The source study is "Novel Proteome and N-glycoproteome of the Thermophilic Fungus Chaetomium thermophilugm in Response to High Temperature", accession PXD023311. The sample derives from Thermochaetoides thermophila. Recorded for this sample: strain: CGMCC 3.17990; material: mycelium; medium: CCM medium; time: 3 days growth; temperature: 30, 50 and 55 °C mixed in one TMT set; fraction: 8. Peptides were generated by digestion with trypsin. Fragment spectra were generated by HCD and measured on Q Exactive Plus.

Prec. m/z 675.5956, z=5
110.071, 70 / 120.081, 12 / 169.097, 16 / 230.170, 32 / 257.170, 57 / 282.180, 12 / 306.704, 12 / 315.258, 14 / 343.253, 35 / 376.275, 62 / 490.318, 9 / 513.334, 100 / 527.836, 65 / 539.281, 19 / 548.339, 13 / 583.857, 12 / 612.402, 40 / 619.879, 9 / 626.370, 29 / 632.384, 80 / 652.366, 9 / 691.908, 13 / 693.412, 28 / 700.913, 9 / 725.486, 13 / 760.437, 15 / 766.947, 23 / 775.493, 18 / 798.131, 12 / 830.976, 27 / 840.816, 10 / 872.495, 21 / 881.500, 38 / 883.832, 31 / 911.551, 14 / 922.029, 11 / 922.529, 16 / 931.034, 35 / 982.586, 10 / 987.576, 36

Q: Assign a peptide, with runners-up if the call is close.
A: (tmt)-LPADAK(tmt)PSFFQTVLHPALAGEIVHK(tmt), secure

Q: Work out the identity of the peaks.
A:
110.071  immonium H
120.081  immonium F
169.097  int. PA
230.170  tag ion
257.170  y2++
282.180  int. PAL
306.704  y3++
315.258  a1
343.253  b1
376.275  y1
513.334  y2
527.836  b6++
539.281  int. PALAGE
548.339  y8++
583.857  y9++
612.402  y3
619.879  b8++
626.370  b4
632.384  y10++
691.908  y11-H2O++
693.412  b9++
700.913  y11++
725.486  y4
760.437  b17+++
766.947  b10++
798.131  b18+++
830.976  b11++
840.816  b20+++
872.495  b12-H2O++
881.500  b12++
883.832  b21+++
911.551  y6
922.029  b13-H2O++
922.529  b13-NH3++
931.034  b13++
982.586  y7
987.576  b14++

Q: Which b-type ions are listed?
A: b1, b4, b6, b8, b9, b10, b11, b12, b13, b14, b17, b18, b20 and b21.

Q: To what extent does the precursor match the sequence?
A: -3.4 ppm, based on a calculated m/z of 675.5979.